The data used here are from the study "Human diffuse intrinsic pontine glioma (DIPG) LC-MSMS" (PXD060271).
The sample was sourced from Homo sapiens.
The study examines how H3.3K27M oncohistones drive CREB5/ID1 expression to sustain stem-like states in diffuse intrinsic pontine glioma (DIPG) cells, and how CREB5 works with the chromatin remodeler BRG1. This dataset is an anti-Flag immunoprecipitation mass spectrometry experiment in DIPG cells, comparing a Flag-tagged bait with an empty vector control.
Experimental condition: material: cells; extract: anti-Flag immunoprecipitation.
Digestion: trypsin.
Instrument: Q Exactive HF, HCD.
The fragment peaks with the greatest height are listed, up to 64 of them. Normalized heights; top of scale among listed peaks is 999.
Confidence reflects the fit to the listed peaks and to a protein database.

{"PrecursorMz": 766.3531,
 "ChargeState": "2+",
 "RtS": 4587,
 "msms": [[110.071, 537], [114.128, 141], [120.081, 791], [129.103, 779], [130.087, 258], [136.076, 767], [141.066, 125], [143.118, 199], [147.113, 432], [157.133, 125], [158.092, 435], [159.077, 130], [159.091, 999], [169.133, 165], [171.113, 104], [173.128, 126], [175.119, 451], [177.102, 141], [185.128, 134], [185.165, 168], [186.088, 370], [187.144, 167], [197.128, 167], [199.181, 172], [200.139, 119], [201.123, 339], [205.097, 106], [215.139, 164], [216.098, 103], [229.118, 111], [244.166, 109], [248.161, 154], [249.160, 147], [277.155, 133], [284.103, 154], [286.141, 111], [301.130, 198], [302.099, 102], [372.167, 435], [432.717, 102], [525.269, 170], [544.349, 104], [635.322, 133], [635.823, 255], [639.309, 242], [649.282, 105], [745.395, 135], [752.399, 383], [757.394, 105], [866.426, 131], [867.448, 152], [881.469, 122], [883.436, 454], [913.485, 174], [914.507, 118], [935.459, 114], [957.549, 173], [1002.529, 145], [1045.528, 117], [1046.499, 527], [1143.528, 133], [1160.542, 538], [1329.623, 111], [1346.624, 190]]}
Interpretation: NAWNYMLNNYTK
Confidence: 99%
Elemental formula: C69H98N18O20S | Calculated mass: 1530.6925 Da | Precursor error: -0.6 ppm | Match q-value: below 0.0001 | Taxon: Homo sapiens
Fragment matches:
129.103  y1-H2O
130.087  y1-NH3
136.076  Imm-Y
147.113  y1
158.092  a2
159.091  Imm-W
186.088  b2
248.161  y2
301.130  internal WN
372.167  b3
525.269  y4
639.309  y5
752.399  y6
883.436  y7
1046.499  y8
1160.542  y9
1346.624  y10